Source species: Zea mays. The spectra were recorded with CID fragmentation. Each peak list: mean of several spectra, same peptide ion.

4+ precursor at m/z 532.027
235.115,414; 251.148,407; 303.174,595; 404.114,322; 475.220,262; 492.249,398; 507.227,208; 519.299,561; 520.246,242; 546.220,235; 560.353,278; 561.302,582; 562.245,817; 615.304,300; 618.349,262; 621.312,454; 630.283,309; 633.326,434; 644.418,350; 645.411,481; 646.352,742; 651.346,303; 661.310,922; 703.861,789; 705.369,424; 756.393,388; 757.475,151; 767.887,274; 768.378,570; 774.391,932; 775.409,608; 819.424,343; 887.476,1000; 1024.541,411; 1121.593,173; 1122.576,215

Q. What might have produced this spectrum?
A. FGLLC(cam)GADGLPHLIVSGDQR (high, 99%)

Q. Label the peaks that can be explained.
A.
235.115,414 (internal PH); 251.148,407 (internal HL); 303.174,595 (y2); 404.114,322 (internal C(cam)GAD); 475.220,262 (y4); 492.249,398 (?); 507.227,208 (?); 519.299,561 (?); 520.246,242 (?); 546.220,235 (?); 560.353,278 (internal PHLIV); 561.302,582 (y10^2+); 562.245,817 (y5); 615.304,300 (?); 618.349,262 (?); 621.312,454 (?); 630.283,309 (b6-18); 633.326,434 (?); 644.418,350 (?); 645.411,481 (?); 646.352,742 (y12^2+); 651.346,303 (?); 661.310,922 (y6); 703.861,789 (y13^2+); 705.369,424 (?); 756.393,388 (y7-18); 757.475,151 (?); 767.887,274 (y15^2+); 768.378,570 (?); 774.391,932 (y7); 775.409,608 (?); 819.424,343 (?); 887.476,1000 (y8); 1024.541,411 (y9); 1121.593,173 (y10); 1122.576,215 (?)

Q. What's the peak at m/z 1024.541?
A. The peak at m/z 1024.541 belongs to y9, i.e. the last 9 residues (HLIVSGDQR), charge 1+.